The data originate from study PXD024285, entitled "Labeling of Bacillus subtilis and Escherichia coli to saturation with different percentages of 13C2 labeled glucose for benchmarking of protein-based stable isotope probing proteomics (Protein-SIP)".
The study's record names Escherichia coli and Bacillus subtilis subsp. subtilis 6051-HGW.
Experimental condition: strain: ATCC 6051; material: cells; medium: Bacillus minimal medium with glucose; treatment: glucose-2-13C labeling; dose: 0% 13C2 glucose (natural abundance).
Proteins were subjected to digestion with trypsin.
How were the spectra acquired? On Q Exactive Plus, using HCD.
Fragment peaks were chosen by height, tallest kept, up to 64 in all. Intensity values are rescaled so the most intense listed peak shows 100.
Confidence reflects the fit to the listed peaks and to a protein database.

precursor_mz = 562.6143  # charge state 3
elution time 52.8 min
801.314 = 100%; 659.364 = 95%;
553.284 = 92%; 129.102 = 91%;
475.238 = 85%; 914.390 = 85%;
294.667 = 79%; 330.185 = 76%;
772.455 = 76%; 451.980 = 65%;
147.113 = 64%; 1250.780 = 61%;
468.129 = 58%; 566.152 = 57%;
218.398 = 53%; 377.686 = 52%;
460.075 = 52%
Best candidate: SIHHIAIIC(+57.02)SDYEK
Estimated confidence: fairly confident
Alternative assignments: nothing close
Mods: carbamidomethylation on C9
Theoretical neutral mass: 1684.8243 Da
Share of listed intensity explained: 60%
Cleavages seen: 6 of 13
Stretches of unproven order: S1-H4, C9-E13
Peak identities: y1-H2O = 129.102 | y1 = 147.113 | b5++ = 294.667 | b6++ = 330.185 | b4 = 475.238 | b6 = 659.364 | b7 = 772.455 | y6 = 801.314 | y7 = 914.390